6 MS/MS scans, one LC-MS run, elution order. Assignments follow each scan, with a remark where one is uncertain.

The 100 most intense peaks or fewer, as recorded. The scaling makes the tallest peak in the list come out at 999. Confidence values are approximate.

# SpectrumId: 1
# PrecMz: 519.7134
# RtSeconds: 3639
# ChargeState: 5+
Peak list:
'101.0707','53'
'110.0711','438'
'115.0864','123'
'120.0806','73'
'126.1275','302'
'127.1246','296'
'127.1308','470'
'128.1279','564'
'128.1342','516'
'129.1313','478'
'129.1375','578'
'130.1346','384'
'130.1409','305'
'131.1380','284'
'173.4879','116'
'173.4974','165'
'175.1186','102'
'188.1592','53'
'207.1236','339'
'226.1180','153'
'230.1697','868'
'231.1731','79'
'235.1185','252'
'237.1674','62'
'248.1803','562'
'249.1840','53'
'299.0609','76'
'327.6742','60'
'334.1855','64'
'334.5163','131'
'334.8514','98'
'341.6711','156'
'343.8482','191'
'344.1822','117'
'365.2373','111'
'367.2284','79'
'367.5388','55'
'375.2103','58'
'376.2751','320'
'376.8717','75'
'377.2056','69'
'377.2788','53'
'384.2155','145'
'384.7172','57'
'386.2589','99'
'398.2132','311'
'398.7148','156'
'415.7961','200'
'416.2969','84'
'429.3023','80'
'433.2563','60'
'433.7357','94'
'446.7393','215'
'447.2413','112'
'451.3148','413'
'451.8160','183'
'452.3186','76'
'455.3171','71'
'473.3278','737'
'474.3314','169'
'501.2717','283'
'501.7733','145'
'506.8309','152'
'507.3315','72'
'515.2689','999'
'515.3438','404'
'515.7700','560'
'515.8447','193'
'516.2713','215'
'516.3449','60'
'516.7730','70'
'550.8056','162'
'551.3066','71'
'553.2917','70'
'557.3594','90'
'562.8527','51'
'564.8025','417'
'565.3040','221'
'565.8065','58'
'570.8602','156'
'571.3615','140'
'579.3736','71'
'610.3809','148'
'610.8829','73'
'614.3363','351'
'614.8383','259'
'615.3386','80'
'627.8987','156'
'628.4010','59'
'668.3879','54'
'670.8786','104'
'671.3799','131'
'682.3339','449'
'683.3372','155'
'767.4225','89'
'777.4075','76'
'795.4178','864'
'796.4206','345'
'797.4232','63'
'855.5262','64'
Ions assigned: y1 376.2751 | y2 473.3278 | y2++ 237.1674 | y3++ 415.7961 | y4++ 451.3148 | y5++ 515.3438 | y6++ 579.3736 | y7++ 627.8987 | b1 367.2284 | b3 553.2917 | b4 682.3339 | b4++ 341.6711 | b5 795.4178 | b5++ 398.2132 | b6++ 446.7393 | b7++ 515.2689 | b7+++ 343.8482 | b8++ 564.8025 | b8+++ 376.8717 | b9++ 614.3363 | b10++ 670.8786 | y2-H2O 455.3171 | y5-NH3++ 506.8309 | y6-NH3++ 570.8602 | b5-H2O 777.4075 | a5 767.4225 | int. PH-CO 207.1236 | int. PQ 226.1180 | int. PH 235.1185 | int. PHV 334.1855 | int. AK[TMT6plex] 429.3023 | int. PHVV 433.2563 | int. QAK[TMT6plex] 557.3594 | Q immonium 101.0707 | H immonium 110.0711 | cleaved tag 230.1697 | reporter ion 126.1275 | reporter ion 127.1246 | reporter ion 127.1308 | reporter ion 128.1279 | reporter ion 128.1342 | reporter ion 129.1313 | reporter ion 129.1375 | reporter ion 130.1346 | reporter ion 130.1409 | reporter ion 131.1380 | cleaved tag 13C 231.1731 | b7+++ 13C 344.1822 | b8+++ 13C 377.2056 | y1 13C 377.2788 | b5++ 13C 398.7148 | y3++ 13C 416.2969 | b6++ 13C 447.2413 | y4++ 13C 451.8160 | y4++ 13C2 452.3186 | y2 13C 474.3314 | y5-NH3++ 13C 507.3315 | b7++ 13C 515.7700 | y5++ 13C 515.8447 | b7++ 13C2 516.2713 | y5++ 13C2 516.3449 | b7++ 13C3 516.7730 | b8++ 13C 565.3040 | b8++ 13C2 565.8065 | y6-NH3++ 13C 571.3615 | b9++ 13C 614.8383 | b9++ 13C2 615.3386 | y7++ 13C 628.4010 | b10++ 13C 671.3799 | b4 13C 683.3372 | b5 13C 796.4206 | b5 13C2 797.4232
Putative IDs:
1) [TMT6plex]-HGEEIPHVVLPQQAK[TMT6plex]PK[TMT6plex] [moderate]

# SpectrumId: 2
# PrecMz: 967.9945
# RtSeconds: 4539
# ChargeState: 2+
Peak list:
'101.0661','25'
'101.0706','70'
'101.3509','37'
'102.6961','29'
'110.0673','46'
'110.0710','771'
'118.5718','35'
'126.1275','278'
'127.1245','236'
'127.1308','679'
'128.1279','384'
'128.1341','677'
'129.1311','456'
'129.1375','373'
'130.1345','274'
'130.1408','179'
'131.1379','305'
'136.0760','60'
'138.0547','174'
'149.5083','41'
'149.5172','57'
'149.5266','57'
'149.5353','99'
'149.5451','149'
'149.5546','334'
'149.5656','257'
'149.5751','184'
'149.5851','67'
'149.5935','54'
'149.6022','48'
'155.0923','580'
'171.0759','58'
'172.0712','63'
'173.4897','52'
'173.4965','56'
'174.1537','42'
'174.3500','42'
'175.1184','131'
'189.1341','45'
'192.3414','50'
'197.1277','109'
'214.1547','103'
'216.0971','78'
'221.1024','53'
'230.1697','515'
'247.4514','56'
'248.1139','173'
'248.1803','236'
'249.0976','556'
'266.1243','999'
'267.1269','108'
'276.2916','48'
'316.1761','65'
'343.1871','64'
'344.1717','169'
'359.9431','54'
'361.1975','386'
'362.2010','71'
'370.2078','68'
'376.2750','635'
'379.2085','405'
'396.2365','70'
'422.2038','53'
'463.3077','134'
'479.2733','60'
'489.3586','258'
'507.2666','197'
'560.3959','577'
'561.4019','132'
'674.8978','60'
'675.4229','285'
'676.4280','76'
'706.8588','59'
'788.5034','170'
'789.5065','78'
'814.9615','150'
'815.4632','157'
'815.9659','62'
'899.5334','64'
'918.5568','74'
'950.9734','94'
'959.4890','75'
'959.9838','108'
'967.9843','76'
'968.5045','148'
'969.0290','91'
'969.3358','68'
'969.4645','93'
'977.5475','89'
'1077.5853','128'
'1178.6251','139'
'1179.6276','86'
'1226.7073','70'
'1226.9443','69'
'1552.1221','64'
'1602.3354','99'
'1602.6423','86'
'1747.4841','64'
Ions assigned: y1 376.2750 | y2 489.3586 | y3 560.3959 | y4 675.4229 | y5 788.5034 | y7 1077.5853 | y8 1178.6251 | b2 266.1243 | b3 379.2085 | b4 507.2666 | y6-H2O 899.5334 | b2-H2O 248.1139 | b2-NH3 249.0976 | b3-H2O 361.1975 | a4 479.2733 | parent-NH3++ 959.4890 | int. QS 216.0971 | int. QIQ 370.2078 | Q immonium 101.0706 | H immonium 110.0710 | Y immonium 136.0760 | cleaved tag 230.1697 | reporter ion 126.1275 | reporter ion 127.1245 | reporter ion 127.1308 | reporter ion 128.1279 | reporter ion 128.1341 | reporter ion 129.1311 | reporter ion 129.1375 | reporter ion 130.1345 | reporter ion 130.1408 | reporter ion 131.1379 | b2 13C 267.1269 | b3-H2O 13C 362.2010 | y3 13C 561.4019 | y4 13C 676.4280 | y5 13C 789.5065 | parent-NH3++ 13C 959.9838 | y8 13C 1179.6276
Putative IDs:
1) HQIQSYTC[Carbamidomethyl]EIDALK[TMT6plex] [very strong]
PTMs: carbamidomethylation on C8 and a TMT 6/10/11-plex tag on K14 | Backbone bonds with an ion: 10 of 13

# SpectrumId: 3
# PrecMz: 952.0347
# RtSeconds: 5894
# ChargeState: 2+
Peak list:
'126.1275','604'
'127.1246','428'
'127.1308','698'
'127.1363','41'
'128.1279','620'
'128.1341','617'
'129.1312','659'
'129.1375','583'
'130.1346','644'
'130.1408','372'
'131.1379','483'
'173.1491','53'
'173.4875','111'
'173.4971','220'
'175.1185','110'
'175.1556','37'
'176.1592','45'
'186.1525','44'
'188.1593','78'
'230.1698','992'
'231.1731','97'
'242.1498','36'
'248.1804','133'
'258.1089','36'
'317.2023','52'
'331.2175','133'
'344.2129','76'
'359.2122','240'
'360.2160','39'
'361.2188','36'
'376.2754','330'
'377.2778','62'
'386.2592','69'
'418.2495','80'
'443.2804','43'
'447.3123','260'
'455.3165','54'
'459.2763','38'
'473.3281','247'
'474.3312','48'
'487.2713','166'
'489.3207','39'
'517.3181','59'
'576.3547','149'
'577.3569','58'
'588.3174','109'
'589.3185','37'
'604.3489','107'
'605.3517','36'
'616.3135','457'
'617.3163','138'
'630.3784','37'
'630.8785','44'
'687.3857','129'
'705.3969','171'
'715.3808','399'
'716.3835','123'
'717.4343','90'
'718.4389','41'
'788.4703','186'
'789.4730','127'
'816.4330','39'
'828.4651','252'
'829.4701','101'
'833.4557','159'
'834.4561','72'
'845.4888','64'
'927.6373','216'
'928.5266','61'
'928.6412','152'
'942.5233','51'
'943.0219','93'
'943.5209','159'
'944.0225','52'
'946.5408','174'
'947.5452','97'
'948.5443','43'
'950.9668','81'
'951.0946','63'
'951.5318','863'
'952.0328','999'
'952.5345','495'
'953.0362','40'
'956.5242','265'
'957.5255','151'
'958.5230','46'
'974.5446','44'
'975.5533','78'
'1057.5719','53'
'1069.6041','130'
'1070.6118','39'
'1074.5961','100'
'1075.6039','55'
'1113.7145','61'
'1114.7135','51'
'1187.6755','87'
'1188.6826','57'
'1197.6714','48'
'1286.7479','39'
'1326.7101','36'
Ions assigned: y1 376.2754 | y2 447.3123 | y3 576.3547 | y4 705.3969 | y5 833.4557 | y6 946.5408 | y7 1074.5961 | y8 1187.6755 | y9 1286.7479 | b1 359.2122 | b2 487.2713 | b3 616.3135 | b4 715.3808 | b5 828.4651 | b6 956.5242 | b7 1069.6041 | b8 1197.6714 | b9 1326.7101 | y4-H2O 687.3857 | y5-NH3 816.4330 | y6-H2O 928.5266 | y7-NH3 1057.5719 | a1 331.2175 | a2 459.2763 | a3 588.3174 | parent-H2O++ 942.5233 | parent-NH3++ 943.0219 | parent++ 951.5318 | int. LQ 242.1498 | int. QE 258.1089 | cleaved tag 230.1698 | reporter ion 126.1275 | reporter ion 127.1246 | reporter ion 127.1308 | reporter ion 127.1363 | reporter ion 128.1279 | reporter ion 128.1341 | reporter ion 129.1312 | reporter ion 129.1375 | reporter ion 130.1346 | reporter ion 130.1408 | reporter ion 131.1379 | cleaved tag 13C 231.1731 | b1 13C 360.2160 | y1 13C 377.2778 | y3 13C 577.3569 | a3 13C 589.3185 | b3 13C 617.3163 | b4 13C 716.3835 | b5 13C 829.4701 | y5 13C 834.4561 | parent-NH3++ 13C 943.5209 | parent-NH3++ 13C2 944.0225 | y6 13C 947.5452 | y6 13C2 948.5443 | parent++ 13C 952.0328 | parent++ 13C2 952.5345 | parent++ 13C3 953.0362 | b6 13C 957.5255 | b6 13C2 958.5230 | b7 13C 1070.6118 | y7 13C 1075.6039 | y8 13C 1188.6826
Putative IDs:
1) [TMT6plex]-EQEVLQLQEEAK[TMT6plex] via the M+1 peak [very strong]
PTMs: a TMT 6/10/11-plex tag on the N-terminus and a TMT 6/10/11-plex tag on K12 | Backbone bonds with an ion: 11 of 11 | From protein: Small ribosomal subunit protein mS26 (MRPS26, A0A8D1E475) | Organism: Sus scrofa

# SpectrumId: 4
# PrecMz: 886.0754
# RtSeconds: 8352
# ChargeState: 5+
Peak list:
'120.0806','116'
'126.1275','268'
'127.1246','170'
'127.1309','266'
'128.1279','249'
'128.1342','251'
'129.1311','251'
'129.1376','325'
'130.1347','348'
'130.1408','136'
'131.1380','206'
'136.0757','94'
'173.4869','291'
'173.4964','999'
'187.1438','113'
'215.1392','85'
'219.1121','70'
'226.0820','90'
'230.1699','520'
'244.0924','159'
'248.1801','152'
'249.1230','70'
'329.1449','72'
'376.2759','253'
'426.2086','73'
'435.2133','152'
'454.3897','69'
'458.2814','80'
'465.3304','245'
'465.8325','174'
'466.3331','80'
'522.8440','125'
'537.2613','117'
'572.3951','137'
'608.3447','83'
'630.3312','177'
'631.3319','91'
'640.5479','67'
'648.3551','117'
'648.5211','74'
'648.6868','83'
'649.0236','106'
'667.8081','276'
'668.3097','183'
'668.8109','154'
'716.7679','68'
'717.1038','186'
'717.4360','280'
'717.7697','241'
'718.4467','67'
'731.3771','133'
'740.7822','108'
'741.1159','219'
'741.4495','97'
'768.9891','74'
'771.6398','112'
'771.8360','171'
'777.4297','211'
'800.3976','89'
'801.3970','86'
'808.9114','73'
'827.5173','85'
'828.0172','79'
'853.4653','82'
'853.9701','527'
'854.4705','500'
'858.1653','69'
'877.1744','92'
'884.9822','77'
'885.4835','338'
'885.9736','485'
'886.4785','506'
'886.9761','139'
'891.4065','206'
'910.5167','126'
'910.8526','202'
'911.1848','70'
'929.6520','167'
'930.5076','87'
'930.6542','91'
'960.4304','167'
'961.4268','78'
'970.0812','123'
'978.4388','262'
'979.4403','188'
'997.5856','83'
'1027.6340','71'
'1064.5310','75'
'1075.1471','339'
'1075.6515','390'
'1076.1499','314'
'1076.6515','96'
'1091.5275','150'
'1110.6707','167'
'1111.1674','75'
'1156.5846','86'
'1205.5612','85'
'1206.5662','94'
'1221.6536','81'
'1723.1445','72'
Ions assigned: y1 376.2759 | y3 572.3951 | y4 929.6520 | y4++ 465.3304 | y5++ 522.8440 | y8++ 827.5173 | y11++ 970.0812 | y13++ 1075.1471 | y13+++ 717.1038 | y14++ 1110.6707 | y14+++ 740.7822 | y19+++ 910.5167 | b2 458.2814 | b4 630.3312 | b5 731.3771 | b6 891.4065 | b7 978.4388 | b8 1091.5275 | b9 1205.5612 | b7-H2O 960.4304 | F immonium 120.0806 | Y immonium 136.0757 | cleaved tag 230.1699 | reporter ion 126.1275 | reporter ion 127.1246 | reporter ion 127.1309 | reporter ion 128.1279 | reporter ion 128.1342 | reporter ion 129.1311 | reporter ion 129.1376 | reporter ion 130.1347 | reporter ion 130.1408 | reporter ion 131.1380 | y4++ 13C 465.8325 | y4++ 13C2 466.3331 | b4 13C 631.3319 | y13+++ 13C 717.4360 | y13+++ 13C2 717.7697 | y14+++ 13C 741.1159 | y14+++ 13C2 741.4495 | y8++ 13C 828.0172 | y19+++ 13C 910.8526 | y19+++ 13C2 911.1848 | y4 13C 930.6542 | b7-H2O 13C 961.4268 | b7 13C 979.4403 | y13++ 13C 1075.6515 | y13++ 13C2 1076.1499 | y13++ 13C3 1076.6515 | y14++ 13C 1111.1674 | b9 13C 1206.5662
Putative IDs:
1) [TMT6plex]-VEGDTC[Carbamidomethyl]SLNEFTITGSTYAPIGEVHK[TMT6plex]DDK[TMT6plex]PVK[TMT6plex] via the M+2 peak [very strong]
PTMs: a TMT 6/10/11-plex tag on the N-terminus, carbamidomethylation on C6, a TMT 6/10/11-plex tag on K26, a TMT 6/10/11-plex tag on K29 and a TMT 6/10/11-plex tag on K32 | Backbone bonds with an ion: 16 of 31

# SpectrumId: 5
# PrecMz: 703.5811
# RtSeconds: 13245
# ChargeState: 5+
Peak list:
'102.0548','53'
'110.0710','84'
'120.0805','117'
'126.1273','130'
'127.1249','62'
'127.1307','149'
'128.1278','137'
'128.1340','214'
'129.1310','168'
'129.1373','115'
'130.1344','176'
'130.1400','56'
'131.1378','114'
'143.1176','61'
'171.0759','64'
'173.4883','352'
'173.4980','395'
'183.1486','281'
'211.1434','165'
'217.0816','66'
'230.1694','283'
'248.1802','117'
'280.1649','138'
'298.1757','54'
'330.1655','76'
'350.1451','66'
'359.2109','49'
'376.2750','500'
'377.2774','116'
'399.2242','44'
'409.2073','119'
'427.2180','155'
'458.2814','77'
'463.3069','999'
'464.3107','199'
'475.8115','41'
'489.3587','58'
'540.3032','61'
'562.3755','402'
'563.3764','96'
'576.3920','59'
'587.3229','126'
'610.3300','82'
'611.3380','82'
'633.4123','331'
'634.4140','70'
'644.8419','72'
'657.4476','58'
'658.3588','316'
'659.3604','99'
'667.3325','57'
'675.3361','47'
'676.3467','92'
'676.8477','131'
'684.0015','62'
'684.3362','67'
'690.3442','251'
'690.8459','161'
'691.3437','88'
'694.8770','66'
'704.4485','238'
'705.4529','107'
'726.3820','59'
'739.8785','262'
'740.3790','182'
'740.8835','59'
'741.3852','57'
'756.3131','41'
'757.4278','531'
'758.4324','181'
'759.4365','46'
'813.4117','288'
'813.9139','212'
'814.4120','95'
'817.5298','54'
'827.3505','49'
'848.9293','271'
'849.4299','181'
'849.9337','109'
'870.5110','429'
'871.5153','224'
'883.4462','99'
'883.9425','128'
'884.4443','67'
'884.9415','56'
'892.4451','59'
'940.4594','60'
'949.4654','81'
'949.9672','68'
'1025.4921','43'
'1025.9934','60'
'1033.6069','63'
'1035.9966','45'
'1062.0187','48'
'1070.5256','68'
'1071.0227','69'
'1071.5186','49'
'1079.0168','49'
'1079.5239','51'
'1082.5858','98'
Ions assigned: y1 376.2750 | y2 463.3069 | y3 562.3755 | y4 633.4123 | y6 817.5298 | y8 1033.6069 | b1 359.2109 | b2 458.2814 | b3 587.3229 | b4 658.3588 | b5 757.4278 | b6 870.5110 | b8 1082.5858 | b9++ 610.3300 | b10++ 690.3442 | b11++ 739.8785 | b12++ 813.4117 | b13++ 848.9293 | b14++ 892.4451 | b15++ 949.4654 | b18++ 1079.0168 | b14-H2O++ 883.4462 | b15-H2O++ 940.4594 | int. IP-CO 183.1486 | int. IP 211.1434 | int. SE 217.0816 | int. PIS-H2O 280.1649 | int. PIS 298.1757 | int. ISE 330.1655 | int. PDH 350.1451 | int. VEAV 399.2242 | int. PISE 427.2180 | int. PISEI 540.3032 | int. PISEIA 611.3380 | int. PDHC[Carbamidomethyl]VF 756.3131 | E immonium 102.0548 | H immonium 110.0710 | F immonium 120.0805 | cleaved tag 230.1694 | reporter ion 126.1273 | reporter ion 127.1249 | reporter ion 127.1307 | reporter ion 128.1278 | reporter ion 128.1340 | reporter ion 129.1310 | reporter ion 129.1373 | reporter ion 130.1344 | reporter ion 130.1400 | reporter ion 131.1378 | y1 13C 377.2774 | y2 13C 464.3107 | y3 13C 563.3764 | y4 13C 634.4140 | b4 13C 659.3604 | b10++ 13C 690.8459 | b10++ 13C2 691.3437 | b11++ 13C 740.3790 | b11++ 13C2 740.8835 | b11++ 13C3 741.3852 | b5 13C 758.4324 | b5 13C2 759.4365 | b12++ 13C 813.9139 | b12++ 13C2 814.4120 | b13++ 13C 849.4299 | b13++ 13C2 849.9337 | b6 13C 871.5153 | b14-H2O++ 13C 883.9425 | b14-H2O++ 13C2 884.4443 | b14-H2O++ 13C3 884.9415 | b15++ 13C 949.9672 | b18++ 13C 1079.5239
Putative IDs:
1) [TMT6plex]-EVEAVIPDHC[Carbamidomethyl]VFASNTSALPISEIAAVSK[TMT6plex] via the M+1 peak [very strong]
PTMs: a TMT 6/10/11-plex tag on the N-terminus, carbamidomethylation on C10 and a TMT 6/10/11-plex tag on K29 | Backbone bonds with an ion: 21 of 28

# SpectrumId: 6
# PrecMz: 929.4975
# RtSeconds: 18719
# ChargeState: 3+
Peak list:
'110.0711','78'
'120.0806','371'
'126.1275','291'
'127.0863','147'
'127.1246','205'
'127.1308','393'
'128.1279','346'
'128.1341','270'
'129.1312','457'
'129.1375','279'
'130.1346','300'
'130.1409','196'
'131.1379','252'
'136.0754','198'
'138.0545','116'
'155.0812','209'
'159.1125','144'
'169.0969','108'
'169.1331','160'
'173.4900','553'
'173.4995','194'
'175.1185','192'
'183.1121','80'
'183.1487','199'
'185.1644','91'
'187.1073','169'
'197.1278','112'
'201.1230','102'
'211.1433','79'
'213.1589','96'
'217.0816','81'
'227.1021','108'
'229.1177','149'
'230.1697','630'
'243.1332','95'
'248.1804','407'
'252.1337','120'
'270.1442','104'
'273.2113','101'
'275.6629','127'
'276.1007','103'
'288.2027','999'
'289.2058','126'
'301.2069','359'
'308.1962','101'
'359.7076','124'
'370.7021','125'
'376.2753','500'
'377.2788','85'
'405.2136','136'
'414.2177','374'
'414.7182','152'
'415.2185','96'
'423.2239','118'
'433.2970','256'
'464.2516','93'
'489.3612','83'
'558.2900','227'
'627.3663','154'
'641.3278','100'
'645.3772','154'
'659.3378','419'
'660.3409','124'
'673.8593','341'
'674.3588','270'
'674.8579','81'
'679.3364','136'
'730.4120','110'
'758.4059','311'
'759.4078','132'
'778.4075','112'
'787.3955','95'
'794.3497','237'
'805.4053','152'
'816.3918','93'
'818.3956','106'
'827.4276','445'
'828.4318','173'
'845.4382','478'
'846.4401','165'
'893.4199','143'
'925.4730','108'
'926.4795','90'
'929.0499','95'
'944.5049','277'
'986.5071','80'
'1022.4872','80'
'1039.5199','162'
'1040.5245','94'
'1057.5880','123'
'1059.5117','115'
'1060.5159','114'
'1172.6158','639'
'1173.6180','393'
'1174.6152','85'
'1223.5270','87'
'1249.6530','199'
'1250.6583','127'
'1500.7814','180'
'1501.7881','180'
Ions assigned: y1 175.1185 | y2 288.2027 | y5 679.3364 | y6 778.4075 | y7 925.4730 | y8 1039.5199 | y10 1249.6530 | y11++ 673.8593 | y13 1500.7814 | b1 301.2069 | b3 558.2900 | b4 659.3378 | b5 758.4059 | b6 845.4382 | b7 944.5049 | b8 1057.5880 | b9 1172.6158 | y8-NH3 1022.4872 | b4-H2O 641.3278 | b6-H2O 827.4276 | a1 273.2113 | a5 730.4120 | int. PGP 252.1337 | int. PPI 308.1962 | int. SVLD 415.2185 | F immonium 120.0806 | cleaved tag 230.1697 | reporter ion 126.1275 | reporter ion 127.1246 | reporter ion 127.1308 | reporter ion 128.1279 | reporter ion 128.1341 | reporter ion 129.1312 | reporter ion 129.1375 | reporter ion 130.1346 | reporter ion 130.1409 | reporter ion 131.1379 | y2 13C 289.2058 | b4 13C 660.3409 | y11++ 13C 674.3588 | y11++ 13C2 674.8579 | b5 13C 759.4078 | b6-H2O 13C 828.4318 | b6 13C 846.4401 | y7 13C 926.4795 | y8 13C 1040.5245 | b9 13C 1173.6180 | b9 13C2 1174.6152 | y10 13C 1250.6583 | y13 13C 1501.7881
Putative IDs:
1) [TMT6plex]-APC[Carbamidomethyl]TVSVLDIPGPPINFVFEDIR via the M+1 peak [very strong]
PTMs: a TMT 6/10/11-plex tag on the N-terminus and carbamidomethylation on C3 | Backbone bonds with an ion: 17 of 22

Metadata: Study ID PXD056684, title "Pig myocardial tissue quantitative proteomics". The sample material stems from Sus scrofa domesticus. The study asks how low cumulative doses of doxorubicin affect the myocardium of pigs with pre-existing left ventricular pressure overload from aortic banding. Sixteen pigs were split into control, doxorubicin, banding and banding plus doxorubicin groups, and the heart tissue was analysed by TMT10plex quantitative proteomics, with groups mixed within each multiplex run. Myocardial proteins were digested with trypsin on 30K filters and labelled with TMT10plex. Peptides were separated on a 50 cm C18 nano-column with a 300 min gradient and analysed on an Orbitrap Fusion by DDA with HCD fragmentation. Sample conditions: strain: Large White; material: myocardial tissue. The proteins were cleaved with trypsin. MS2 spectra: HCD, acquired on Orbitrap Fusion.